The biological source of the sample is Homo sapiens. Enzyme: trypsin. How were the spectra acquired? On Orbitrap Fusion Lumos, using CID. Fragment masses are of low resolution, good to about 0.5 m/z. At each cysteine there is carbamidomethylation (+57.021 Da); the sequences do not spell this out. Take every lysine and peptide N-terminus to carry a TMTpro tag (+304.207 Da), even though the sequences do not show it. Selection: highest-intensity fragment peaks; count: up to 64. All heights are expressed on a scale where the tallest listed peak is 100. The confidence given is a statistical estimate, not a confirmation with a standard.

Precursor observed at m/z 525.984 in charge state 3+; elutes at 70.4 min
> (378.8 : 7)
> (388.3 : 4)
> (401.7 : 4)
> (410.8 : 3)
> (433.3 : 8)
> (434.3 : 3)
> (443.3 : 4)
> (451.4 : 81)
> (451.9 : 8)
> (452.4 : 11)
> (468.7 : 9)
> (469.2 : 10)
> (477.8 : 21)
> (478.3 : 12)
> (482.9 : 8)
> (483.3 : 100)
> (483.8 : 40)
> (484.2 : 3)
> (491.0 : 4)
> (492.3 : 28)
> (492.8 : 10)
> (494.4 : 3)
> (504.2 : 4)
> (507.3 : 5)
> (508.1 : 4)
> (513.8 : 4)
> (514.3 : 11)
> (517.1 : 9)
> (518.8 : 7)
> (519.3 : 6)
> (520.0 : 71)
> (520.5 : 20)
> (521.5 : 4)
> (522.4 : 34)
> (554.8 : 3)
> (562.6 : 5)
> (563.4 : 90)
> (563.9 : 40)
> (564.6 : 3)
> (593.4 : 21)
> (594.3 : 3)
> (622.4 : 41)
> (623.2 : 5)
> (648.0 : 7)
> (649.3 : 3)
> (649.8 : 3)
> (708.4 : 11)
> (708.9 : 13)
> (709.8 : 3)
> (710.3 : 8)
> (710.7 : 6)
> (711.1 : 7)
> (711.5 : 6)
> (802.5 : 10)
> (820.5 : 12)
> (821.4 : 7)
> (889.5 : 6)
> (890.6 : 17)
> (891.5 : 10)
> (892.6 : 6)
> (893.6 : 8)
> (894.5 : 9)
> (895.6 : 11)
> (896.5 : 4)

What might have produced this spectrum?
1) FAVPTYAAK (prob. 0.99)

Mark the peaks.
378.8 = y4++, 410.8 = b5++, 433.3 = y1-H2O, 451.4 = y1, 477.8 = y6++, 483.3 = b6-H2O++, 492.3 = b6++, 520.0 = parent-H2O+++, 522.4 = y2, 593.4 = y3, 594.3 = y3 isotope, 622.4 = b3, 623.2 = b3 isotope, 802.5 = b5-H2O, 820.5 = b5, 821.4 = b5 isotope

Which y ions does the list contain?
y1, y2, y3, y4 and y6.

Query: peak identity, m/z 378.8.
m/z 378.8 represents y4++, namely the last 4 residues (YAAK), charge 2+.

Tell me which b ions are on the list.
b3, b5 and b6.

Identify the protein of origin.
Disintegrin and metalloproteinase domain-containing protein 9 (ADAM9, Q13443), residues 773 to 781.